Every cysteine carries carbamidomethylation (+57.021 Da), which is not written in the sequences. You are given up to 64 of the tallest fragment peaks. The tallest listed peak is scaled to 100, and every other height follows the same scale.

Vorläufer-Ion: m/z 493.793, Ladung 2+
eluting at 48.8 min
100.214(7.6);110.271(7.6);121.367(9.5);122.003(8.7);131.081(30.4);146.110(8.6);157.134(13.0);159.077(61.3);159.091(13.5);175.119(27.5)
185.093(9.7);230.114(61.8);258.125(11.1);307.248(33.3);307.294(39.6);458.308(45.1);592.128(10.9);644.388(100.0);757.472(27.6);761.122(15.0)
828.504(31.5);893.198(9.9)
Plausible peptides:
- SAALWALVR - 99%
Theoretical neutral mass: 985.5709 Da; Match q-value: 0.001; Neutral mass: 985.571 Da; Order not fixed by the main ion series: S1-A2, A6-V8
Matched peaks: 644.388 is y5, 230.114 is b3, 159.077 is b2, 458.308 is y4, 828.504 is y7, 131.081 is a2, 757.472 is y6, 175.119 is y1, 159.091 is Imm-W, 258.125 is int. WA

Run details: Sample from Ixodes ricinus. Recorded for this sample: material: whole tick protein extract (pooled ticks). Enzyme used for proteolysis: trypsin. Precursors were fragmented using HCD; instrument: Q Exactive HF.